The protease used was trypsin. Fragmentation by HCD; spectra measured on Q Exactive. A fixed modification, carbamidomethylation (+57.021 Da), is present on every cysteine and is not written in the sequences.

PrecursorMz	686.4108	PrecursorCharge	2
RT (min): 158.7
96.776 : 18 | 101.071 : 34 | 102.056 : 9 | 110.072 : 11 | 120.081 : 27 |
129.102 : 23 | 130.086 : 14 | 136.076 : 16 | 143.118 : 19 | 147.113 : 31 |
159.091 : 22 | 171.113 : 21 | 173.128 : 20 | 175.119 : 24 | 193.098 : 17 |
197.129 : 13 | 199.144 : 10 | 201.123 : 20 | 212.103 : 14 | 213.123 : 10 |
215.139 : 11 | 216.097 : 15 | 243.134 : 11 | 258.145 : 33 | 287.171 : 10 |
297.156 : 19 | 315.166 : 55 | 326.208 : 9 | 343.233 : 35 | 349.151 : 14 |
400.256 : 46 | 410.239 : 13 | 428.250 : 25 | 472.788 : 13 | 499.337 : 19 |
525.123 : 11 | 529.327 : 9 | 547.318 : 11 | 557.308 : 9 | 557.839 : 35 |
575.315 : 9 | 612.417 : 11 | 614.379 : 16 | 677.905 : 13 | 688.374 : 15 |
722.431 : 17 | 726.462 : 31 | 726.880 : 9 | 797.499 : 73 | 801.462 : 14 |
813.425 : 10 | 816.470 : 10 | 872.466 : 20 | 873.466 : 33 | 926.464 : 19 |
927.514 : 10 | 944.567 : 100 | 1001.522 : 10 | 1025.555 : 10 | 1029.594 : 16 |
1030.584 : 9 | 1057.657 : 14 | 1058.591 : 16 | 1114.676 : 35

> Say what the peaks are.
147.113 y(1), 343.233 y(3), 499.337 y(4), 612.417 y(5), 726.462 y(6), 797.499 y(7), 944.567 y(8), 472.788 y(8)²⁺, 1057.657 y(9), 529.327 y(9)²⁺, 1114.676 y(10), 557.839 y(10)²⁺, 614.379 y(11)²⁺, 258.145 b(3), 315.166 b(4), 428.250 b(5), 575.315 b(6), 1029.594 b(10), 129.102 y(1)-H2O, 130.086 y(1)-NH3, 326.208 y(3)-NH3, 297.156 b(4)-H2O, 410.239 b(5)-H2O, 557.308 b(6)-H2O, 287.171 a(4), 400.256 a(5), 677.905 p-NH3²⁺, 143.118 int. GL-CO, 171.113 int. GL, 197.129 int. PV, 120.081 F immonium

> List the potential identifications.
SGLGLFANLRPVK
Reliability: very high
Other possibilities: n/a

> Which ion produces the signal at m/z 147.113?
m/z: 147.113 | Ion: y(1) | Description: the last residue (K), charge 1+

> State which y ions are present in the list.
y1, y3, y4, y5, y6, y7, y8, y9, y10 and y11.

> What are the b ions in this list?
b3, b4, b5, b6 and b10.

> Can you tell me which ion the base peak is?
m/z 944.567 is identified as y(8), representing the last 8 residues (FANLRPVK), charge 1+.